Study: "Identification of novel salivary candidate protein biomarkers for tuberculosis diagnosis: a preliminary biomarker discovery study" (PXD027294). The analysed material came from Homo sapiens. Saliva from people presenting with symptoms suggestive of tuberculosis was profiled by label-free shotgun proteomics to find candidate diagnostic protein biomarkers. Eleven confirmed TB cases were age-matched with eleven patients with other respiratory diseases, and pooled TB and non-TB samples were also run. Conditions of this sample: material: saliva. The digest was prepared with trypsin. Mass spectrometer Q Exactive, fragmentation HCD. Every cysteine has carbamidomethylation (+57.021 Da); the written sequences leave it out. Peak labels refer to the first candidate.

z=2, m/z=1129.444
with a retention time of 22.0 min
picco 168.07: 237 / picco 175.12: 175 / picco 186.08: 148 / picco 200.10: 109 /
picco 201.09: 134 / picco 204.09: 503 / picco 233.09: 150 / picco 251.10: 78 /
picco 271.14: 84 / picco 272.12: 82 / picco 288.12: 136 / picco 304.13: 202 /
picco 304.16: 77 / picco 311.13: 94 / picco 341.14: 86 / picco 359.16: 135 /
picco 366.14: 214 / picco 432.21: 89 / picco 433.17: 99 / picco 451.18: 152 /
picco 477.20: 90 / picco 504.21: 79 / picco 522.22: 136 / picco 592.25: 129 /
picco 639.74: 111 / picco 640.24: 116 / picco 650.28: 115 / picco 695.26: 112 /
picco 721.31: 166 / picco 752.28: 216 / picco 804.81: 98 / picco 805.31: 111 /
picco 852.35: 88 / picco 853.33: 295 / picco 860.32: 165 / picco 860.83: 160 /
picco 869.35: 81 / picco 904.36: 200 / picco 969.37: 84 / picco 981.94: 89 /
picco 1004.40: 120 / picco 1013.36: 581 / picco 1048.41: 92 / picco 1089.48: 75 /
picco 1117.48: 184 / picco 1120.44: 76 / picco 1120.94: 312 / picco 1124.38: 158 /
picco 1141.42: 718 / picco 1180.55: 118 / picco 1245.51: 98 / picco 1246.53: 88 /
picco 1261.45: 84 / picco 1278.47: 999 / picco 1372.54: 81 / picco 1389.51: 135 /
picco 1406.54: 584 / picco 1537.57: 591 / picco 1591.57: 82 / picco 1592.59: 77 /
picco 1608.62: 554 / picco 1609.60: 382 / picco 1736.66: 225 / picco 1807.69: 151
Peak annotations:
175.12	y1 +R
304.16	y2 +E
592.25	y4 +CQ
752.28	y5 +C
853.33	y6 +T
1013.36	y7 +C
1141.42	y8 +Q
1278.47	y9 +H
639.74	y9^2+
1406.54	y10 +Q
1537.57	y11 +M
1608.62	y12 +A
804.81	y12^2+
1736.66	y13 +Q
1807.69	y14 +A
904.36	y14^2+
1004.40	y16^2+ +AE
251.10	b2 +YS
451.18	b4 +AE
522.22	b5 +A
650.28	b6 +Q
721.31	b7 +A
852.35	b8 +M
1117.48	b10 +QH
1245.51	b11 +Q
1124.38	y8-17
1261.45	y9-17
1389.51	y10-17
695.26	y10-17^2+
1591.57	y12-17
860.32	y13-17^2+
233.09	b2-18
304.13	b3-18
433.17	b4-18
504.21	b5-18
1089.48	a10
1120.44	p-18^2+
1120.94	p-17^2+
200.10	AQ internal
201.09	AE internal
271.14	AQA internal
272.12	AEA internal
288.12	SAE internal
359.16	SAEA internal
640.24	y9^2+ M+1
805.31	y12^2+ M+1
Putative peptide: YSAEAQAMQHQCTCCQER
Conf.: 0.99
Formula: C87H136N30O33S4 | Theoretical neutral mass: 2256.8769 Da | Bond coverage: 14 of 17 | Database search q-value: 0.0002 | From protein: Mucin-5B (MUC5B, Q9HC84) | Protein positions: 5691-5708 | Protein's organism: Homo sapiens | Precursor neutral mass: 2256.873 Da